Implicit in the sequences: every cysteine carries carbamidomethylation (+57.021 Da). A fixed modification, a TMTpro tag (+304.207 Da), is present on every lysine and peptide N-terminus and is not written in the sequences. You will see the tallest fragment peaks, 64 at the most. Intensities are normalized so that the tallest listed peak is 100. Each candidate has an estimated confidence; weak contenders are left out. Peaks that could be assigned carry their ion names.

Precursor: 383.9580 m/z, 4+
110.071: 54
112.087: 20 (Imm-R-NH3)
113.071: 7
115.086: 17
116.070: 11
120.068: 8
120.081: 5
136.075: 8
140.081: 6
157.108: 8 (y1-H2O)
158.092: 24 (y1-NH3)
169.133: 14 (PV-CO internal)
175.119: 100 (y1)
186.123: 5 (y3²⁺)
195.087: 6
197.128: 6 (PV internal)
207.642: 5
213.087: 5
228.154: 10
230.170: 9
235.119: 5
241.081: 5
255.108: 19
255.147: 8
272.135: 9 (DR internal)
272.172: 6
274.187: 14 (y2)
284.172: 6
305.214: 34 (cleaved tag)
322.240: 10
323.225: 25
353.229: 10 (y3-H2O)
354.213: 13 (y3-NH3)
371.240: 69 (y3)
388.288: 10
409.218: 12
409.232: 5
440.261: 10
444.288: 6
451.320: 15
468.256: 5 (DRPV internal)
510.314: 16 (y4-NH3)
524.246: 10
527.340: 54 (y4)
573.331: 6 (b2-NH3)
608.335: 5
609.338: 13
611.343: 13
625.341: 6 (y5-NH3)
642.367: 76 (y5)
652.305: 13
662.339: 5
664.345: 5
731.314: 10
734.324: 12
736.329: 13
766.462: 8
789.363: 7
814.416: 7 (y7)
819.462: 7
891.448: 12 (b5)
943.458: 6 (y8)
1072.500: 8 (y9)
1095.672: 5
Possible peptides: {"REEGN(deam)DRPVR": "near certain"}
PTMs: deamidation on N5
Calculated mass: 1531.8028 Da
Error: +0.1 ppm
Bond coverage: 8 of 9
Protein match: Protein PRRC2C (Prrc2c, Q3TLH4)
Position in protein: 977-986
Precursor neutral mass: 1531.803 Da

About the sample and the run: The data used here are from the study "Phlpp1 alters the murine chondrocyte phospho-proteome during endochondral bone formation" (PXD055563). The material is from Mus musculus. The sample was digested using trypsin. Measurements were performed with Orbitrap Fusion Lumos as the instrument.